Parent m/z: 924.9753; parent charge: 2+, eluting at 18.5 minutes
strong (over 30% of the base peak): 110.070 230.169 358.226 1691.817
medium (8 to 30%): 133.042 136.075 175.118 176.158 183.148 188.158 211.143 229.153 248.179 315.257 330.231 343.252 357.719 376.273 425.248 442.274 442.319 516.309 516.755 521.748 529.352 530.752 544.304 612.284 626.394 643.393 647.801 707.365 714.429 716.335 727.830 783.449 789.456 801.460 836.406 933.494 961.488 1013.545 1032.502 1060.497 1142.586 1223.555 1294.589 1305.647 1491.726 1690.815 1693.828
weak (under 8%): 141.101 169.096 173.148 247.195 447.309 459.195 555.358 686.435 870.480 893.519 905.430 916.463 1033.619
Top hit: (+229.16)-QWYESHYALPLGR (very strong, 99%)
Calculated mass: 1847.9522 Da; Mass error: -8.7 ppm; Intensity explained: 59%; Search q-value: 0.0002
Annotated peaks: [(110.070, "H immonium"), (136.075, "Y immonium"), (175.118, "y1"), (183.148, "LP-28 internal"), (211.143, "LP internal"), (230.169, "cleaved tag"), (330.231, "a1"), (358.226, "b1"), (425.248, "y4-17"), (442.274, "y4"), (459.195, "SHYA internal"), (516.309, "a2"), (521.748, "b6-18^2+"), (530.752, "b6^2+"), (544.304, "b2"), (555.358, "y5"), (612.284, "b7^2+"), (626.394, "y6"), (647.801, "b8^2+"), (707.365, "b3"), (789.456, "y7"), (836.406, "b4"), (905.430, "b5-18"), (916.463, "precursor-17^2+"), (1013.545, "y9"), (1032.502, "a6"), (1060.497, "b6"), (1142.586, "y10"), (1223.555, "b7"), (1294.589, "b8"), (1305.647, "y11"), (1491.726, "y12")]

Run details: enzyme=trypsin. Fragmentation was carried out by HCD.